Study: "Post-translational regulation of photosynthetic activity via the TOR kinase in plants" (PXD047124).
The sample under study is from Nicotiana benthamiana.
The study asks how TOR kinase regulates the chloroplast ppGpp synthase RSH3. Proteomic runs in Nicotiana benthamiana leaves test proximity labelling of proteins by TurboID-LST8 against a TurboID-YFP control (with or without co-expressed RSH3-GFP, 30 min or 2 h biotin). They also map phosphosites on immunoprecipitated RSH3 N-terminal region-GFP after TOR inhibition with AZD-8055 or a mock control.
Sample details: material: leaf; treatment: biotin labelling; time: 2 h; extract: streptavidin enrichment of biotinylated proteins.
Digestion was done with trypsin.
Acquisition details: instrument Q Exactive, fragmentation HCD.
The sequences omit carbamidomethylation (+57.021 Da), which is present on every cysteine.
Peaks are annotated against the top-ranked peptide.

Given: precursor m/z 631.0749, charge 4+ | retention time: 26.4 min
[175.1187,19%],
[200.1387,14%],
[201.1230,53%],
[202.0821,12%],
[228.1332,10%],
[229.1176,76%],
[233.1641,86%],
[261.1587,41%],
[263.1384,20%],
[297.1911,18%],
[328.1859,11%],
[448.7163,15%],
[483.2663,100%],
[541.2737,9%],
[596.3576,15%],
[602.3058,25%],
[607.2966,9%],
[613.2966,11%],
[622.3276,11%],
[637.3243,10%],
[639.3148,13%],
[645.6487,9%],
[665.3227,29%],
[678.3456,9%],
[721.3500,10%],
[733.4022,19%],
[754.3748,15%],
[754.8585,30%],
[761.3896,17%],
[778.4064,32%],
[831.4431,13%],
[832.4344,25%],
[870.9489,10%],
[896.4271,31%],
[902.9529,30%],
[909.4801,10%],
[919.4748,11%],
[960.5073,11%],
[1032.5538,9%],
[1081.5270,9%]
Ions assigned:
| m/z | ion |
|---|---|
| 175.12 | y1 +R |
| 896.43 | y8 |
| 448.72 | y8(2+) |
| 1081.53 | y10 +GK |
| 541.27 | y10(2+) |
| 754.86 | y14(2+) |
| 902.95 | y17(2+) +PAK |
| 602.31 | y17(3+) |
| 678.35 | y19(3+) +VE |
| 721.35 | y20(3+) +E |
| 754.37 | y21(3+) +V |
| 261.16 | b2 +FI |
| 870.95 | y17-CH4SO(2+) |
| 233.16 | a2 |
| 228.13 | int. GAV |
| 297.19 | int. PAK |
| 328.19 | int. VEV |
Peptide: FIVEVEPAKPSQN(deam)GKPSM(ox)GAVYR [0.75]; or FIVEVEPAKPSQ(deam)NGKPSM(ox)GAVYR [0.10]; or something unlisted [0.15]
The peaks do not settle the modification site.